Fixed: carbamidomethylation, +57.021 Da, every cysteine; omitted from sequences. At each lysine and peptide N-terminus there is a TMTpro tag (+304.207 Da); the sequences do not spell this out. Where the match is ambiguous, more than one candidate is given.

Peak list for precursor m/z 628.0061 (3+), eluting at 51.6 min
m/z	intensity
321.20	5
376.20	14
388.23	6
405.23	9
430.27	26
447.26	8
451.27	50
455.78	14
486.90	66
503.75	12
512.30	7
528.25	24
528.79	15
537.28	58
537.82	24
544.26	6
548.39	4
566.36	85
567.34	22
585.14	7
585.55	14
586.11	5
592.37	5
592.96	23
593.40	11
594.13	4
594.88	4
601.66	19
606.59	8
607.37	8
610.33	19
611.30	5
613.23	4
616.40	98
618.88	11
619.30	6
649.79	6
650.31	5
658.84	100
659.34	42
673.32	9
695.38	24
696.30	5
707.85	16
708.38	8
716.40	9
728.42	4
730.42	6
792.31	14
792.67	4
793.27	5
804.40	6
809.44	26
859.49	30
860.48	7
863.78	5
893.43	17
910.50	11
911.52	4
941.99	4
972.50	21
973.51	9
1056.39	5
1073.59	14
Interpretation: APAEGELTNEDK
Est. probability: 99%
Monoisotopic mass: 1880.9977 Da
Cleavages seen: 10 of 11
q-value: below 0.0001
Protein: Cob(I)alamin adenosyltransferase (KY5_1770, A0A291Q5H5)
Taxon: Streptomyces formicae
Stretches of unproven order: P2-A3
Assignments: 376.20 is b1; 405.23 is y4²⁺; 430.27 is b6²⁺; 451.27 is y1; 455.78 is y5²⁺; 486.90 is b7²⁺; 512.30 is y6²⁺; 528.25 is b8-H2O²⁺; 537.28 is b8²⁺; 544.26 is b3; 548.39 is y2-H2O; 566.36 is y2; 567.34 is y2+i; 585.55 is b9-H2O²⁺; 649.79 is b10-H2O²⁺; 658.84 is b10²⁺; 673.32 is b4; 695.38 is y3; 696.30 is y3+i; 716.40 is b11²⁺; 730.42 is b5; 809.44 is y4; 859.49 is b6; 860.48 is b6+i; 893.43 is y5-NH3; 910.50 is y5; 911.52 is y5+i; 972.50 is b7; 973.51 is b7+i; 1073.59 is b8

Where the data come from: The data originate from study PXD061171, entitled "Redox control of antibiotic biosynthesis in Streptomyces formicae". Species: Streptomyces formicae. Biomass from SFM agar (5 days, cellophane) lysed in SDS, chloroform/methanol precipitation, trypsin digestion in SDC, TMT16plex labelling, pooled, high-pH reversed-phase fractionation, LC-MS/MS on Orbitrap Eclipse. Recorded for this sample: material: whole-cell biomass; medium: SFM agar; time: 5 days growth. Cleaved with trypsin. For these measurements the instrument was Orbitrap Eclipse and fragmentation was done by CID. Fragment tolerance: 0.5 m/z.